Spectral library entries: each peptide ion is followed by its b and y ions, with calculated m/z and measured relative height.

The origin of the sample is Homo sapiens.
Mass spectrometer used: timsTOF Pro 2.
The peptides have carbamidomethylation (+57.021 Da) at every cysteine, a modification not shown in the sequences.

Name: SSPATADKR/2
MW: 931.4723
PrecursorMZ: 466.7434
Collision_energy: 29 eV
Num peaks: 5
489.278 53 y4
590.326 89 y5
661.363 79 y6
758.416 100 y7
845.448 5 y8

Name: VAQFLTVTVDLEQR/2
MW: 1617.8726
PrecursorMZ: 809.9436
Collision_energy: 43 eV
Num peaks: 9
299.171 66 b3
545.304 100 y4
559.324 79 b5
860.447 29 y7
959.516 68 y8
1060.563 22 y9
1074.583 31 b10
1173.647 37 y10
1320.716 51 y11

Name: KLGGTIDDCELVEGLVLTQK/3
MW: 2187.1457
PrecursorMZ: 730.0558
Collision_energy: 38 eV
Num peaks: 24
343.198 90 b7++
376.219 79 y3
400.711 100 b8++
457.277 58 b5
489.303 64 y4
545.248 45 b10++
570.361 41 b6
588.372 72 y5
601.790 57 b11++
685.388 52 b7
701.456 35 y6
744.356 54 b14++
758.477 61 y7
800.415 45 b8
866.445 30 y15++
887.520 96 y8
960.445 70 b9
986.588 49 y9
1030.533 36 y19++
1089.488 60 b10
1099.672 30 y10
1202.572 13 b11
1430.683 40 b13
1487.705 60 b14

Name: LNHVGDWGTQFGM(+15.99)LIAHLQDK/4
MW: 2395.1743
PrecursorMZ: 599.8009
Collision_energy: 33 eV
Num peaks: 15
390.198 79 y3
464.262 76 b4
503.282 32 y4
521.283 77 b5
636.310 71 b6
708.869 100 y12++
711.378 77 y6
730.325 90 b13++
759.393 66 y13++
824.462 76 y7
937.547 42 y8
938.457 32 y16++
1016.501 54 y18++
1108.517 73 b10
1125.542 18 b20++

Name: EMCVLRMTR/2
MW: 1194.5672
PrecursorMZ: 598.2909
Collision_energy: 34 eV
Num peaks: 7
276.167 78 y2
407.207 100 y3
563.308 60 y4
676.392 53 y5
775.461 7 y6
789.375 77 b6
920.415 43 b7

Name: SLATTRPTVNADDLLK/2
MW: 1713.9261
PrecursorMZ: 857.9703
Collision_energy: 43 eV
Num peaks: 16
373.281 39 y3
488.308 57 y4
603.335 81 y5
630.357 54 b6
674.372 87 y6
828.457 48 b8
927.526 43 b9
988.531 8 y9
1041.569 71 b10
1085.584 100 y10
1112.606 61 b11
1227.633 22 b12
1241.685 62 y11
1342.660 60 b13
1455.744 37 b14
1568.828 49 b15

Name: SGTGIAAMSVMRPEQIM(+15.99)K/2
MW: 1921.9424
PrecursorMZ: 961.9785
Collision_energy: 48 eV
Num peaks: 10
416.214 32 b5
487.251 100 b6
558.288 62 b7
761.386 32 y6
875.429 31 b10
917.487 37 y7
1147.596 11 y9
1162.571 18 b12
1234.628 45 y10
1507.743 13 y13

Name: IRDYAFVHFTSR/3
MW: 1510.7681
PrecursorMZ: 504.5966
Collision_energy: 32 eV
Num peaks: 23
262.151 16 y2
270.192 18 b2
324.167 56 y5++
363.199 20 y3
385.219 29 b3
447.235 17 y7++
501.761 16 b8++
510.267 86 y4
548.283 27 b4
564.285 19 y9++
575.296 15 b9++
619.320 100 b5
621.799 16 y10++
625.819 12 b10++
647.326 52 y5
669.336 17 b11++
746.394 31 y6
766.388 37 b6
865.457 21 b7
893.463 8 y7
964.500 12 y8
1002.516 4 b8
1127.563 3 y9

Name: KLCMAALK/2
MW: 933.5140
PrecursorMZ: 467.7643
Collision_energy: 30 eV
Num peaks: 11
260.197 77 y2
331.234 50 y3
402.217 100 b3
402.271 65 y4
533.257 50 b4
533.312 80 y5
604.295 82 b5
675.332 72 b6
693.342 55 y6
788.416 48 b7
806.426 74 y7

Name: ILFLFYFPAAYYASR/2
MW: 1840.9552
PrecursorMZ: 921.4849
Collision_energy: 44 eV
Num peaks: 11
262.151 25 y2
374.244 100 b3
487.328 39 b4
634.396 57 b5
797.460 43 b6
801.389 43 y7
898.442 87 y8
1045.510 54 y9
1208.573 93 y10
1346.718 56 b11
1355.642 39 y11

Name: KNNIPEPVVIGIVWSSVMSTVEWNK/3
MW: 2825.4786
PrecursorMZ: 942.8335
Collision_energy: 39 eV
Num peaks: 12
447.235 41 y3
576.278 42 y4
637.877 100 b12++
687.411 76 b13++
776.394 65 y6
780.451 57 b14++
863.426 56 y7
994.466 31 y8
1026.053 83 b19++
1093.535 16 y9
1373.815 62 b13
1552.746 61 y13

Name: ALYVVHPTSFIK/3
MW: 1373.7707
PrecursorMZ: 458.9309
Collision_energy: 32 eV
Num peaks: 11
407.265 41 y3
415.232 44 y7++
464.766 48 y8++
494.297 46 y4
514.300 47 y9++
595.345 56 y5
595.832 46 y10++
692.398 100 y6
829.457 32 y7
881.488 20 b8
928.525 45 y8

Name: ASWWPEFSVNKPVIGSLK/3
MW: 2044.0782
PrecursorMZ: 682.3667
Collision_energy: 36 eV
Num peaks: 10
345.156 75 b3
347.229 50 y3
517.334 51 y5
644.885 80 y12++
713.456 47 y7
757.932 100 y14++
841.551 28 y8
850.972 57 y15++
955.594 27 y9
1054.662 31 y10